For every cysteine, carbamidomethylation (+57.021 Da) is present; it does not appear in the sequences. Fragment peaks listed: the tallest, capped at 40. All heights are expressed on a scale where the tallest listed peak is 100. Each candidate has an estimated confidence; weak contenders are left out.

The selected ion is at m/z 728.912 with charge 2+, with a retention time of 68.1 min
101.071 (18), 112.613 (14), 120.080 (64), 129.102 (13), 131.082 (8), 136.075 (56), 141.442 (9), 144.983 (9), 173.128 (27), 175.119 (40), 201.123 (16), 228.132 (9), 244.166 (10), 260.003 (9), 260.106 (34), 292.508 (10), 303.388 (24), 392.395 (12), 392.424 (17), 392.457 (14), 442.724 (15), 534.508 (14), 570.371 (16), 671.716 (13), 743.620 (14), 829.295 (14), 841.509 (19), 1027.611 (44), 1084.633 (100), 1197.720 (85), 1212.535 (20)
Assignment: VCLGSVLPTELIR
Estimated confidence: high, 90%
Next best: none close
Modifications: only the fixed ones
Elemental formula: C64H113N17O19S
Matched intensity: 42%
Bond coverage: 5 of 12
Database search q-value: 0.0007
Protein match: DUF2013 domain-containing protein (A0A3Q0KL88)
Residues: 303-315
Organism: Schistosoma mansoni
Observed mass: 1455.809 Da
Order not shown by the fragments: V1-C2, S5-V6, L7-I12
Interpreted peaks:
m/z 175.119: y_1
m/z 260.106: b_2
m/z 841.509: y_7
m/z 1027.611: y_9
m/z 1084.633: y_10
m/z 1197.720: y_11

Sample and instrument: Source organism: Schistosoma mansoni. The sample: material: esophageal fragment of adult worm; time: adult, 45 days after mouse infection. Proteolysis was carried out with trypsin. MS instrument: Q Exactive HF.